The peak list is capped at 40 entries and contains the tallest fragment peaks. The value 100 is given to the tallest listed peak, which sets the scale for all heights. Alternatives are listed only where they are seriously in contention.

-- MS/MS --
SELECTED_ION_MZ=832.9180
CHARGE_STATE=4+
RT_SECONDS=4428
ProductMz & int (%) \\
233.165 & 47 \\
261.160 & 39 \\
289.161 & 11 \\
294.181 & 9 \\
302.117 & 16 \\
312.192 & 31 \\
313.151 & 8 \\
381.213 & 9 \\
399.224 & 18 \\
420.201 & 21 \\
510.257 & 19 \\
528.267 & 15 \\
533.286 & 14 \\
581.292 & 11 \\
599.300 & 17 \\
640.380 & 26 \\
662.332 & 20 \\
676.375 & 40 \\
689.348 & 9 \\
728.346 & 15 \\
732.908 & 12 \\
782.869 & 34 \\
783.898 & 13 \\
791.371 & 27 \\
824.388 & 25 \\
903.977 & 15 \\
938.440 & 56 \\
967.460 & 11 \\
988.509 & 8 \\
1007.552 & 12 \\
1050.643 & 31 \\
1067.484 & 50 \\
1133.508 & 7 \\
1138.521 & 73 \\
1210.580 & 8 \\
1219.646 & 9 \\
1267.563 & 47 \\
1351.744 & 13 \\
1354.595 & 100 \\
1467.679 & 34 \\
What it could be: {"TPSSSQPERLPIGNTIQPSQAATFMNDAIEK": "60%", "anything else": "40%"}
Measured neutral mass: 3327.643 Da
Annotated peaks: 689.348: y(6), 903.977: b(17)^2, 967.460: y(8), 1210.580: y(11)

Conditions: This sample is of Mus musculus origin. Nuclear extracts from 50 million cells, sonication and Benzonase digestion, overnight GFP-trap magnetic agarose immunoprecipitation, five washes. Experimental condition: material: nuclear extract; extract: GFP-trap immunoprecipitate. Cleaved with trypsin. MS instrument: Q Exactive HF-X | fragmentation: HCD.